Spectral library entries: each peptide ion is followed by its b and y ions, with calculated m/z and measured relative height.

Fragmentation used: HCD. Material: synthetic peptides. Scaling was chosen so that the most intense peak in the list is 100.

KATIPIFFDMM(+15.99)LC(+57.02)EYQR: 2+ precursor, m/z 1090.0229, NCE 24
414.271	100 b4,
883.391	34 y13^2,
1765.775	30 y13,
1146.474	25 y8,
1033.572	22 b9,
624.408	21 b6,
771.476	18 b7,
1025.975	17 y16^2,
1408.569	15 y10,
918.545	9 b8,
1261.501	9 y9,
939.933	9 y14^2,
990.457	8 y15^2,
175.119	7 y1,
466.241	5 y3

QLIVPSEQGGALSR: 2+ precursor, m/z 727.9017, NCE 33
1001.501	100 y10,
355.234	44 b3,
242.150	39 b2,
1100.569	21 y11,
501.254	17 y10^2,
1213.654	13 y12,
688.374	7 y7,
904.448	6 y9,
560.315	5 y6,
454.302	4 b4,
175.119	3 y1,
550.788	3 y11^2,
817.416	3 y8,
262.151	1 y2,
503.294	1 y5,
375.235	1 y3,
1326.738	1 y13,
446.272	1 y4,
452.728	1 y9^2,
344.690	1 y7^2

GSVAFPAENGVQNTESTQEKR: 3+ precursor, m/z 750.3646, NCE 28
894.430	100 y16^2,
315.166	23 b4,
967.964	19 y17^2,
244.129	13 b3,
688.842	11 y12^2,
1220.587	10 y10,
1003.482	9 y18^2,
748.395	9 y6,
1092.528	8 y9,
1376.676	8 y12,
877.437	8 y7,
175.119	7 y1,
810.385	6 y14^2,
462.235	6 b5,
845.903	6 y15^2,
978.485	5 y8,
745.863	5 y13^2,
303.214	4 y2,
432.257	3 y3,
610.797	3 y10^2,
661.363	3 y5,
1319.655	2 y11,
560.315	2 y4,
1490.719	2 y13,
660.331	1 y11^2,
145.061	1 b2,
489.746	1 y8^2

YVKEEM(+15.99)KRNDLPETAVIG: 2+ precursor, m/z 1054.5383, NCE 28
960.480	100 b16^2,
910.946	64 b15^2,
1017.022	48 b17^2,
1422.705	17 b11,
875.427	16 b14^2,
1309.620	13 b10,
824.904	10 b13^2,
686.372	8 y7,
799.456	6 y8,
520.277	4 b4,
760.382	4 b12^2,
914.483	4 y9,
189.123	4 y2,
711.856	4 b11^2

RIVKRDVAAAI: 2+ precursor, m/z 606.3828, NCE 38
384.746	100 b6^2,
942.573	27 y9,
1055.657	26 y10,
505.317	23 b9^2,
540.835	22 b10^2,
203.139	18 y2,
469.798	17 b8^2,
132.102	17 y1,
327.232	13 b5^2,
369.261	10 b3,
843.505	7 y8,
715.410	5 y7

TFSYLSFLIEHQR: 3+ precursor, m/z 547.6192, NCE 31
682.363	100 y5,
569.279	92 y4,
696.867	86 y11^2,
1029.548	83 y8,
795.447	72 y6,
249.123	67 b2,
571.819	61 y9^2,
515.277	57 y8^2,
440.236	51 y3,
942.516	46 y7,
303.178	23 y2,
1142.632	23 y9,
653.351	22 y10^2,
471.761	19 y7^2,
175.119	15 y1,
398.227	15 y6^2,
336.155	13 b3,
341.685	9 y5^2,
770.401	7 y12^2,
220.622	5 y3^2,
285.143	1 y4^2,
699.335	1 b6

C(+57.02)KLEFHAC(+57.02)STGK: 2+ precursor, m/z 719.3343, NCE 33
1149.536	100 y10,
760.341	81 y7,
1036.452	73 y9,
907.409	70 y8,
289.133	69 b2,
623.282	59 y6,
402.217	53 b3,
552.245	48 y5,
204.134	40 y2,
639.319	27 y11^2,
392.214	25 y4,
147.113	24 y1,
305.182	23 y3,
531.260	23 b4,
886.424	21 b7,
678.328	16 b5,
575.271	13 y10^2,
1046.455	10 b8,
454.208	6 y8^2,
617.771	6 b10^2

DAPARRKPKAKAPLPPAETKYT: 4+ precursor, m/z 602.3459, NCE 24
453.732	100 y8^2,
533.326	86 b15^3,
750.960	85 b14^2,
500.976	40 b14^3,
809.404	29 y7,
708.752	15 b20^3,
906.457	12 y8,
565.677	7 b16^3,
283.129	6 y2,
589.356	4 b17^3,
632.371	4 b18^3,
694.418	4 b13^2,
645.891	3 b12^2,
666.053	3 b19^3,
712.351	3 y6,
120.066	3 y1,
463.281	2 b13^3,
763.106	2 b21^3

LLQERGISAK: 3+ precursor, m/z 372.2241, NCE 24
501.291	100 y9^2,
444.749	96 y8^2,
147.113	8 y1,
380.719	8 y7^2,
227.175	7 b2,
305.182	3 y3,
218.150	3 y2,
697.399	2 b6,
316.198	2 y6^2,
484.277	1 b4,
475.287	1 y5,
631.389	1 y6,
355.234	1 b3

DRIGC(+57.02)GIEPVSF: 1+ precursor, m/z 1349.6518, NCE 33
1234.625	100 y11,
901.420	95 b8,
449.239	25 y4,
272.135	12 b2,
578.282	9 y5,
602.271	9 b5,
253.118	8 y2,
659.293	8 b6,
442.241	7 b4,
772.377	6 b7,
385.219	5 b3,
1097.541	4 b10,
965.440	3 y9

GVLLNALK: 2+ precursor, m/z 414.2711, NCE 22
671.445	100 y6,
558.361	40 y5,
157.097	32 b2,
336.226	30 y6^2,
445.277	18 y4,
270.181	12 b3,
147.113	3 y1,
331.234	2 y3,
260.197	2 y2,
385.760	1 y7^2,
383.265	1 b4,
681.429	1 b7,
568.345	1 b6

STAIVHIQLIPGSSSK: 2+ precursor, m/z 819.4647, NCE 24
562.283	100 y6,
1076.646	53 b10,
583.830	26 y11^2,
1166.653	25 y11,
722.420	23 b7,
916.510	21 y9,
609.336	19 b6,
963.562	18 b9,
1029.594	17 y10,
373.208	17 b4,
633.364	16 y12^2,
1265.721	10 y12,
675.367	10 y7,
850.478	9 b8,
260.124	9 b3,
472.277	9 b5,
788.451	8 y8,
725.425	7 y14^2,
689.906	6 y13^2,
321.177	4 y3,
234.145	4 y2,
147.113	3 y1,
465.230	2 y5,
408.209	1 y4,
775.949	1 y15^2,
1491.817	1 b15,
1404.785	1 b14,
1173.699	1 b11,
1317.753	1 b13,
189.087	1 b2